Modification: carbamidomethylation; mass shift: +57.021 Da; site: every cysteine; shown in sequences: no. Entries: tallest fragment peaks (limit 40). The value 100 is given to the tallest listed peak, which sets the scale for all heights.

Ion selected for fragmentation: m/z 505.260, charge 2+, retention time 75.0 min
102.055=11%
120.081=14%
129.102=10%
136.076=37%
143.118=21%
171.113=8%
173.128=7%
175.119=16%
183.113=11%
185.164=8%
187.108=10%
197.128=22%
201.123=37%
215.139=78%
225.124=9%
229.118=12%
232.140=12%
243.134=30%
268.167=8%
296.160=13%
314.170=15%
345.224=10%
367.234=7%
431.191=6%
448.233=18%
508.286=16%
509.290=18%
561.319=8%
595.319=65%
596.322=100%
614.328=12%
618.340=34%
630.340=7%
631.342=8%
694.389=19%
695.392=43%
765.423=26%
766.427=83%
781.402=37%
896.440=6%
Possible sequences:
#1 EVYGICLR (confidence 0.99)
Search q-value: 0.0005
Stretches of unproven order: E1-V2, C6-L7
Explained peaks: [(102.055, "a1"), (136.076, "imm Y"), (175.119, "y1"), (201.123, "a2"), (229.118, "b2"), (431.191, "b4-18"), (448.233, "y3"), (561.319, "y4"), (618.340, "y5"), (781.402, "y6")]
Another precursor seems to contribute: ELAVSYLGR, 2+, precursor 504.28. Ions: y2 232.140, b2 243.134, b3 314.170, y3 345.224, y4 508.286, y5 595.319, y6 694.389, y7 765.423

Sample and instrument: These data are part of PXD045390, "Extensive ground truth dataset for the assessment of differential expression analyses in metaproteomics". The enzyme used for digestion was trypsin. Spectra from Orbitrap Exploris 480, fragmentation method HCD.